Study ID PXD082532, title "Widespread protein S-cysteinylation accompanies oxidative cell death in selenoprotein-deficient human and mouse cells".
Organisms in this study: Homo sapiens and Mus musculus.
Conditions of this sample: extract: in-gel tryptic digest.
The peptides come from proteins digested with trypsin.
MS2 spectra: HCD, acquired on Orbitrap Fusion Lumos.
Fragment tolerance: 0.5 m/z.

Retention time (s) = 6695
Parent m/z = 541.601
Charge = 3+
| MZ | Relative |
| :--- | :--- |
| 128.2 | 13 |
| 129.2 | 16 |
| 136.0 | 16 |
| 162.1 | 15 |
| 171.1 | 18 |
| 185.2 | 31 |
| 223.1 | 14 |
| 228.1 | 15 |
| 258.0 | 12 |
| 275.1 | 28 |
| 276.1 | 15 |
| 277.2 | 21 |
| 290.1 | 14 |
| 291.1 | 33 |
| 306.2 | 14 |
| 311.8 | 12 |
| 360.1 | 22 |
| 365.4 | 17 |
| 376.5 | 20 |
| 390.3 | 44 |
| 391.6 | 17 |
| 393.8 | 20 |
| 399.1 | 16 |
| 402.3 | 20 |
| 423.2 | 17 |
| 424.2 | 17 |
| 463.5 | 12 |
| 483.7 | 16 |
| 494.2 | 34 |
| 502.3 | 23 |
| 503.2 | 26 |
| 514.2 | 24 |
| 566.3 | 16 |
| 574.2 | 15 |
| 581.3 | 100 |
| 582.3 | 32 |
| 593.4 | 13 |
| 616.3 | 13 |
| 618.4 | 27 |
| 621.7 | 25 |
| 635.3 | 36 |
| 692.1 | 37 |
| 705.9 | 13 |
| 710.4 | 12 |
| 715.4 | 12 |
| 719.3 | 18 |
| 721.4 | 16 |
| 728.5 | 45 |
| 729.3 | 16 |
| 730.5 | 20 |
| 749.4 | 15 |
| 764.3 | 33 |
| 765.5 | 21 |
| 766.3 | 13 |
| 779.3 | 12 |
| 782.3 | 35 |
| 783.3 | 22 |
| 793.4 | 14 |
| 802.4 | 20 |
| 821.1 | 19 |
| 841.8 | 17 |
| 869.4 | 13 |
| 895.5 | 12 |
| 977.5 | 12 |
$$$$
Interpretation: [Acetyl]-QHVLDM[Oxidation]LFSAFEK
Estimated probability: 85%
Not ruled out: nothing close
Mods: acetylation on the N-terminus and oxidation on M6
Molecular formula: C74H111N17O22S
Calculated mass: 1621.7810 Da
Share of listed intensity explained: 36%
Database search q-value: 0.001
Order not shown by the fragments: H2-D5, F11-K13
Identified fragments: y(3) = 423.2, y(4) = 494.2, y(5) = 581.3, y(6) = 728.5, b(1) = 171.1, b(5) = 635.3, b(6) = 782.3, b(6)^2+ = 391.6, b(7) = 895.5, b(2)-18 = 290.1, b(4)-18 = 502.3, b(6)-18 = 764.3, b(2)-17 or y(5)^2+ = 291.1, y(5) isotope = 582.3, y(6) isotope = 729.3, b(6) isotope = 783.3